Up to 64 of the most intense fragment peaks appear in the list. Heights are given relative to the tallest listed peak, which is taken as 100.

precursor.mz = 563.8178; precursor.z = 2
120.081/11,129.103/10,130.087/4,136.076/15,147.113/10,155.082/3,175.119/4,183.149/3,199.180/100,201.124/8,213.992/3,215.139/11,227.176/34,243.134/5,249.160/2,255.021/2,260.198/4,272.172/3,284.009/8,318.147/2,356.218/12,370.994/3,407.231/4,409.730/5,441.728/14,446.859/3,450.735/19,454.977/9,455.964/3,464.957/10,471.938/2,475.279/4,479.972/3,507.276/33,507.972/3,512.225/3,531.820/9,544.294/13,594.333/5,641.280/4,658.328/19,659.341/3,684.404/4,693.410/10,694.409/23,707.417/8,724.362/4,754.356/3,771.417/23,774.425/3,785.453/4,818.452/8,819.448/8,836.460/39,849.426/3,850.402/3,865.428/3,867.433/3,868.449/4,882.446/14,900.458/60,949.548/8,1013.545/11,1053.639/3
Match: IIELNHM[Oxidation]IK
Reliability: confident
Calculated monoisotopic mass: 1125.6216 Da; Precursor error: -0.5 ppm; Protein match: Protein yippee-like 3 (YPEL3, P61236); Location: 106-114; Protein's organism: Homo sapiens; Residues the ladder does not order: none
Fragment annotation: y1-18 (129.10), y1-17 (130.09), y1 (147.11), a2 (199.18), int(IE-28) (215.14), b2 (227.18), int(IE) (243.13), y2 (260.20), b3 (356.22), y3 (407.23), y7-18^2+ (441.73), y7^2+ (450.74), y8-64^2+ (475.28), y8^2+ (507.28), int(LNHM[Oxidation]) (512.23), p-64^2+ (531.82), y4 (544.29), y5-64 (594.33), y5 (658.33), y6-64 (707.42), y6 (771.42), y7-64 (836.46), b7-18 (849.43), b7 (867.43), y7-18 (882.45), y7 (900.46), y8-64 (949.55), y8 (1013.55)

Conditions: Organism: Homo sapiens. Ions fragmented via HCD.